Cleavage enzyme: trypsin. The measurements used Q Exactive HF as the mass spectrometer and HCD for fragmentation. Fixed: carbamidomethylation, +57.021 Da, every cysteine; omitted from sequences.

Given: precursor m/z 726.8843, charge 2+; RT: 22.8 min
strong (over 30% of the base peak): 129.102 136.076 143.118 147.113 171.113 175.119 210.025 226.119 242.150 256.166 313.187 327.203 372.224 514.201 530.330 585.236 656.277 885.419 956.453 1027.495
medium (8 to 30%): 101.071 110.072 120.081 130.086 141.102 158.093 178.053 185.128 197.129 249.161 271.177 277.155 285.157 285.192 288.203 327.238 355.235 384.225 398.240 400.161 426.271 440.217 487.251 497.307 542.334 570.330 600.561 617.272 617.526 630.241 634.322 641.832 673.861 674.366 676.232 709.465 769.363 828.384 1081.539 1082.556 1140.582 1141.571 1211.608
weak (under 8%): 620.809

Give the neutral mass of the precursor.
1451.754 Da; that is (m/z − 1.00728) times 2.

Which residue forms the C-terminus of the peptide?
Lysine, K.

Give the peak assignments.
147.113: y1+, 372.224: y3+, 487.251: y4+, 634.322: y5+, 885.419: y8+, 956.453: y9+, 1027.495: y10+, 1140.582: y11+, 1211.608: y12+, 641.832: y13++, 171.113: b2+, 242.150: b3+, 313.187: b4+, 426.271: b5+, 497.307: b6+, 1081.539: b12+, 129.102: y1-H2O+, 130.086: y1-NH3+, 143.118: a2+, 285.192: a4+, 185.128: int. AL, 226.119: int. PQ, 256.166: int. AAL, 327.203: int. AALA, 355.235: int. VAAL, 400.161: int. HFD, 101.071: immonium Q, 110.072: immonium H, 120.081: immonium F

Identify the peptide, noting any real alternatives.
AVAALAAGGHFDPQK
ID confidence: 0.99

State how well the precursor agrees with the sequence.
m/z calculated: 726.8833. Resulting error: +1.3 ppm.

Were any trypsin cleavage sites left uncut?
None were missed.

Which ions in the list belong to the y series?
y1, y3, y4, y5, y8, y9, y10, y11, y12 and y13.